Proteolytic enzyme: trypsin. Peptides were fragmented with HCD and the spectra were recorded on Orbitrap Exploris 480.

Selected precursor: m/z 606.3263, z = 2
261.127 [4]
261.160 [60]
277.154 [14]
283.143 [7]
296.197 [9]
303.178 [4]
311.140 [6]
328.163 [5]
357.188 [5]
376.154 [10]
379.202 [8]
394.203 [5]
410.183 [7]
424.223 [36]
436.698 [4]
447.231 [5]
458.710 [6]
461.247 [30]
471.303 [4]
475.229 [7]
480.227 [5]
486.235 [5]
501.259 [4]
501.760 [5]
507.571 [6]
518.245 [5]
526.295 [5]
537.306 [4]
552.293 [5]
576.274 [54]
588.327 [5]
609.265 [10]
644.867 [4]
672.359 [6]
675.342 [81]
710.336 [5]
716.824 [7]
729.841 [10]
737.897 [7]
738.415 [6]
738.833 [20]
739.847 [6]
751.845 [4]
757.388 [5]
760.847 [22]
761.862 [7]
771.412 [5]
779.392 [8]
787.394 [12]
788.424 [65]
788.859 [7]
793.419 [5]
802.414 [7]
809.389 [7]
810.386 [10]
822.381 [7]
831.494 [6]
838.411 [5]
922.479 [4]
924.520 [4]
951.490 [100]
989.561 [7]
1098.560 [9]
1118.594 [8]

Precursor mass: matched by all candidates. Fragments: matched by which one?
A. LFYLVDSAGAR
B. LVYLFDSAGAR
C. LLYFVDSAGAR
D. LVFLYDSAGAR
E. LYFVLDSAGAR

A fits best.

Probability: 0.99
Fragment matches:
ion	m/z
b2	261.160
internal YL	277.154
internal FY-CO	283.143
y3	303.178
internal FY	311.140
y4-NH3	357.188
b3	424.223
y5	461.247
b4	537.306
y6	576.274
y7	675.342
y8	788.424
y9	951.490
y10	1098.560